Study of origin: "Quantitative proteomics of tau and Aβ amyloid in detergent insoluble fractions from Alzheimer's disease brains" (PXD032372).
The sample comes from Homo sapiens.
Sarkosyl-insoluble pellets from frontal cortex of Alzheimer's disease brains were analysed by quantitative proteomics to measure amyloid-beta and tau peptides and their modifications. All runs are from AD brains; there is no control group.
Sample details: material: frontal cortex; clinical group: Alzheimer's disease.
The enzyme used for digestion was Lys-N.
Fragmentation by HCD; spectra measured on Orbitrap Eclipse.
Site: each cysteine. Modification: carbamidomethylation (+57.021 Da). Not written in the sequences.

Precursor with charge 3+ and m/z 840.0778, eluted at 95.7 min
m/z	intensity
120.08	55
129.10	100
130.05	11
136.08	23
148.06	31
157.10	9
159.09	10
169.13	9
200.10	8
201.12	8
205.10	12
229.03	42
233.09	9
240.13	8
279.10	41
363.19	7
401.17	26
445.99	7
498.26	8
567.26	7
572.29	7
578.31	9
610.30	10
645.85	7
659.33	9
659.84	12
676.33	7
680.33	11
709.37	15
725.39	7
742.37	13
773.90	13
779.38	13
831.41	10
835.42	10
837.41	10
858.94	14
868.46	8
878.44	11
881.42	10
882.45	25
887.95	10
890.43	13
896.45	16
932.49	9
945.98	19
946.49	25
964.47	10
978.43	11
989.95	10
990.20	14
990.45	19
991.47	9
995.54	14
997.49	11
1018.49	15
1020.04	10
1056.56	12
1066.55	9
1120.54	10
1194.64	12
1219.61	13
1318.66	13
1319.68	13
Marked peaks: 148.06 y1, 279.10 y2, 1056.56 b10, 1219.61 b11, 610.30 b11(2+), 659.84 b12(2+), 709.37 b13(2+), 773.90 b14(2+), 896.45 b17(2+), 945.98 b18(2+), 130.05 y1-H2O, 858.94 b16-H2O(2+), 200.10 int(AGA), 120.08 imm F, 136.08 imm Y, 159.09 imm W, 946.49 b18(2+) iso1
Ranking: {"KIKWGDAGAEYVVESTGVFTTME": "fairly confident"}
Elemental formula: C113H172N26O37S
Mass error: +0.7 ppm
Intensity explained: 34%
Cleavages seen: 9 of 22
Species: Homo sapiens
Stretches of unproven order: K1-E10, S15-G17, F19-T21